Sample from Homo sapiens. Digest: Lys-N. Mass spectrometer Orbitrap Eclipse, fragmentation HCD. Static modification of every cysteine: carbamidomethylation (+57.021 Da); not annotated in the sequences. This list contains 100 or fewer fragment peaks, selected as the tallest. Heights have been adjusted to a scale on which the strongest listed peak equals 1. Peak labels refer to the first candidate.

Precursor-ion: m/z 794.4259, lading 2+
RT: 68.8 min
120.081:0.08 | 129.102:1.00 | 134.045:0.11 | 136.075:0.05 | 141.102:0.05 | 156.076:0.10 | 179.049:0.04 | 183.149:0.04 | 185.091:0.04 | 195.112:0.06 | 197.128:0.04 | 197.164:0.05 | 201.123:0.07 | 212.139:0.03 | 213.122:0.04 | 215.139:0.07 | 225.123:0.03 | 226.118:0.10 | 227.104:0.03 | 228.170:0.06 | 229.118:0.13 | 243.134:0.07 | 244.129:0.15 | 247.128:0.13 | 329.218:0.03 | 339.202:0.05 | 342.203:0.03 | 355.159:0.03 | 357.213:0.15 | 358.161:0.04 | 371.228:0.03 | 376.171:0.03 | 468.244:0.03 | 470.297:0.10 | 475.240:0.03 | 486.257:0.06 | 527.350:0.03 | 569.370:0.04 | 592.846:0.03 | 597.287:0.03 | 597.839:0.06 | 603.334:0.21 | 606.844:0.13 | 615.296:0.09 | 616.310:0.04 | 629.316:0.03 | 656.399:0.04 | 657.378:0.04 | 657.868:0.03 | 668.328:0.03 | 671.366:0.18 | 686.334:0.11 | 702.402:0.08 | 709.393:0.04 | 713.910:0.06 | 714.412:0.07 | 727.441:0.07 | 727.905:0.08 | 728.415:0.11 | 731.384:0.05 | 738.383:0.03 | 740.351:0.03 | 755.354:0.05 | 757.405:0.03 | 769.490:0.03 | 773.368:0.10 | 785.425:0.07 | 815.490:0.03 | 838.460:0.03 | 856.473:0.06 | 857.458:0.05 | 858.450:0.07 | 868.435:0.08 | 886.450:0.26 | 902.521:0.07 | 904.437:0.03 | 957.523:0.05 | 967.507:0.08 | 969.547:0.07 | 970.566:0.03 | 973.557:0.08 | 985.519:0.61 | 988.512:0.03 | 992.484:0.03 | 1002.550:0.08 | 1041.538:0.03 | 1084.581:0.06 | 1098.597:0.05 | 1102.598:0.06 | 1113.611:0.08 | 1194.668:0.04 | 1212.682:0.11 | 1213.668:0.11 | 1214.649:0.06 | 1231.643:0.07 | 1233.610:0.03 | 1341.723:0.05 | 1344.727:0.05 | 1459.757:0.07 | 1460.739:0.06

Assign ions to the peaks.
y(1) (134.05) | y(2) (247.13) | y(3) (376.17) | y(4) (475.24) | y(5) (603.33) | y(6) (702.40) | y(7) (815.49) | y(8) (902.52) | y(9) (973.56) | y(10) (1102.60) | y(11) (1231.64) | y(12) (1344.73) | y(13) (1459.76) | b(2) (244.13) | b(3) (357.21) | b(4) (486.26) | b(5) (615.30) | b(6) (686.33) | b(7) (773.37) | b(8) (886.45) | b(9) (985.52) | b(10) (1113.61) | b(11) (1212.68) | b(11)^2+ (606.84) | b(12) (1341.72) | b(12)^2+ (671.37) | b(13)^2+ (727.91) | y(2)-18 (229.12) | y(3)-18 (358.16) | y(10)-18 (1084.58) | b(2)-18 (226.12) | b(2)-17 (227.10) | b(3)-18 (339.20) | b(4)-18 (468.24) | b(5)-18 (597.29) | b(6)-18 (668.33) | b(7)-18 (755.35) | b(8)-18 (868.44) | b(9)-18 (967.51) | b(11)-18 (1194.67) | b(11)-18^2+ (597.84) | a(3) (329.22) | a(8) (858.45) | a(9) (957.52) | p-18^2+ (785.43) | int. SL (201.12) | int. IE-28 (215.14) | int. IE-18 (225.12) | int. VK (228.17) | int. IE (243.13) | int. VEL (342.20) | int. ASLV (371.23) | int. KVEL (470.30)

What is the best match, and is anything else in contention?
1. KDIEEASLVKVELD (prob. 99%)

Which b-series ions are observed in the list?
b2, b3, b4, b5, b6, b7, b8, b9, b10, b11, b12 and b13.

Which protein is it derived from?
Neurofilament medium polypeptide (NEFM, P07197), residues 208 to 221.

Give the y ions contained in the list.
y1, y2, y3, y4, y5, y6, y7, y8, y9, y10, y11, y12 and y13.

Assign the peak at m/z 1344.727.
m/z 1344.727 is identified as y(12), representing the last 12 residues (IEEASLVKVELD), charge 1+.